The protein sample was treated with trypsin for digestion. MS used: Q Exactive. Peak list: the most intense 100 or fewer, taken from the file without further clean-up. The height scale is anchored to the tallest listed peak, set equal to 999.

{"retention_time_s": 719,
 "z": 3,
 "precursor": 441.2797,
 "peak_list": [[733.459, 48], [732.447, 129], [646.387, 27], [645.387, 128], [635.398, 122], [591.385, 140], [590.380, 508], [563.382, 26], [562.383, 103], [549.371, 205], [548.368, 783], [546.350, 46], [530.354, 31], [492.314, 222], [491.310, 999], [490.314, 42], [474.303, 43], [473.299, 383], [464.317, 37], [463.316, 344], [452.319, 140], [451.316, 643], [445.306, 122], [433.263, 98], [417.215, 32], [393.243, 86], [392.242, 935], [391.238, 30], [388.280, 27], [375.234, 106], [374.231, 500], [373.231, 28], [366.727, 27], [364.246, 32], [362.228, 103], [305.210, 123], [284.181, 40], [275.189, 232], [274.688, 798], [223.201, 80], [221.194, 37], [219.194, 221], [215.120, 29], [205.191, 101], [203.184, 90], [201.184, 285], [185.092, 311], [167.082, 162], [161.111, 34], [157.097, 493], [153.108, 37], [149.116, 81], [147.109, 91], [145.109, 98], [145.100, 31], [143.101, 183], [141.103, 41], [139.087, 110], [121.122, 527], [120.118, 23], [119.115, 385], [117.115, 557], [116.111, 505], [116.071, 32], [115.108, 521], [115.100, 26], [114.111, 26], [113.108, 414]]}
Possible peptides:
#1 [iTRAQ8plex]-TLAPSPK[iTRAQ8plex], probability 0.90
Mods: an iTRAQ 8-plex tag on the N-terminus and an iTRAQ 8-plex tag on K7
Chemical formula: C46[13C]14H104N14[15N]2O16
Mass error: -4.1 ppm
Intensity explained: 50%
Cleavages seen: 4 of 6
Stretches of unproven order: T1-A3
Fragment annotation: 451.316 = y1 +K[iTRAQ8plex], 548.368 = y2 +P, 274.688 = y2++, 635.398 = y3 +S, 732.447 = y4 +P, 366.727 = y4++, 590.380 = b3 +[iTRAQ8plex]-TLA, 530.354 = y2-H2O, 562.383 = a3, 305.210 = whole tag, 113.108 = tag reporter, 114.111 = tag reporter, 115.108 = tag reporter, 116.111 = tag reporter, 117.115 = tag reporter, 119.115 = tag reporter, 120.118 = tag reporter, 121.122 = tag reporter, 275.189 = y2++ isotope, 452.319 = y1 isotope, 549.371 = y2 isotope, 563.382 = a3 isotope, 591.385 = b3 isotope